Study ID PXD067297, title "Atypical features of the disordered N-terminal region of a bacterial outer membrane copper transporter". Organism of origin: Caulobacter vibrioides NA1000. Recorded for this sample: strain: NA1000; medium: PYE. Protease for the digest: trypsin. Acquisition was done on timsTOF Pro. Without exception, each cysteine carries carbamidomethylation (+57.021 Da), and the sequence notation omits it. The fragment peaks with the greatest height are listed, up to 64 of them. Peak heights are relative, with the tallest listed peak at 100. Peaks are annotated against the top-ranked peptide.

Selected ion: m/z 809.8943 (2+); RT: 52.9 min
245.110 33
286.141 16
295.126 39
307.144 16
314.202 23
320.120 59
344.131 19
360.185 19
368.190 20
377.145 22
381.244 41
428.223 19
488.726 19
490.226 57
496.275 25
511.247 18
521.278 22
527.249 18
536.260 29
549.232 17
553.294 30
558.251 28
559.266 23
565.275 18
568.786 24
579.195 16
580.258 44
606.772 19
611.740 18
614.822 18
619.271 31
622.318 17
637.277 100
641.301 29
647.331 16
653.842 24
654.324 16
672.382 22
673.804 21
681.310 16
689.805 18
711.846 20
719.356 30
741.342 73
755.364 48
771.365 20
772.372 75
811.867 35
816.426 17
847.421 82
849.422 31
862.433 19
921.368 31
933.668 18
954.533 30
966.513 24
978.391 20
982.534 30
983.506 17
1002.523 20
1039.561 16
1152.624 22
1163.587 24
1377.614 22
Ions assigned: y2 295.13, b3 314.20, internal DGF 320.12, internal PLGLD 496.28, internal PLGLDG 553.29, y5 580.26, y6-H2O 619.27, y6 637.28, b6-NH3 641.30, b7-NH3 755.36, b7 772.37, y8 847.42, b9 982.53, b10 1039.56, b11 1152.62
Top candidate: TLVTDQNPLGLDGFE (tentative, 55%)